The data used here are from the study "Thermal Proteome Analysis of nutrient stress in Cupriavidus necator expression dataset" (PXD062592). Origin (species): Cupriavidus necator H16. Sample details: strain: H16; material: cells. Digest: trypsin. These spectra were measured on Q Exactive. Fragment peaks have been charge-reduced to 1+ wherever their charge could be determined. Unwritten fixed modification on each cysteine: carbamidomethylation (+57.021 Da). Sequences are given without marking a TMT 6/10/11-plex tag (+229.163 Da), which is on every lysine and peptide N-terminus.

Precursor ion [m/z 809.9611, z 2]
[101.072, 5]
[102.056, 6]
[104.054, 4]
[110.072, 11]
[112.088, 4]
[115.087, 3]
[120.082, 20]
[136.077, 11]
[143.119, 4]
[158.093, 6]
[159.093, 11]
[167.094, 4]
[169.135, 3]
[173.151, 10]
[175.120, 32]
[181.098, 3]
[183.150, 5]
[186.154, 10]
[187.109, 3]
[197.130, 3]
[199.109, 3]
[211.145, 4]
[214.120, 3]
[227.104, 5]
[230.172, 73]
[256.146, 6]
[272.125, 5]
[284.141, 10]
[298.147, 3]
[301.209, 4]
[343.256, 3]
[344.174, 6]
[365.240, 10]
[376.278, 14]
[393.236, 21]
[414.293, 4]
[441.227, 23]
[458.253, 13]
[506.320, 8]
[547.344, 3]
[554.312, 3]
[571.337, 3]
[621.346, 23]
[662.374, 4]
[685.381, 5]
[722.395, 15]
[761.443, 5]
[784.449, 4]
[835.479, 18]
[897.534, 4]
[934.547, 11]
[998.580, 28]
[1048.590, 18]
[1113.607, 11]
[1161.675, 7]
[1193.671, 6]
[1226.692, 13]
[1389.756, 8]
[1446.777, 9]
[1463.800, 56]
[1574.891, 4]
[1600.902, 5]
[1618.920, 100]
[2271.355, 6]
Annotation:
  175.120 y1
  458.253 y3
  571.337 y4
  685.381 y5
  784.449 y6
  897.534 y7
  998.580 y8
  1113.607 y9
  1226.692 y10
  393.236 b1
  506.320 b2
  621.346 b3
  722.395 b4
  835.479 b5
  934.547 b6
  1048.590 b7
  1161.675 b8
  158.093 y1-17
  344.174 y2-17
  441.227 y3-17
  554.312 y4-17
  365.240 a1
  1618.920 precursor
  183.150 LP-28 internal
  211.145 LP internal
  214.120 VN internal
  256.146 PW-28 internal
  284.141 PW internal
  112.088 imm R-17
  136.077 imm Y
  159.093 imm W
  230.172 whole tag
Best hit: YIDTLVNLPWR
Confidence in the match: 0.99
Next best: nothing close
Formula: C74[13C]4H120N17[15N]O19; Calculated monoisotopic mass: 1617.9082 Da; Error: -0.3 ppm; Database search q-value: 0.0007; Termini: one end was not made by the enzyme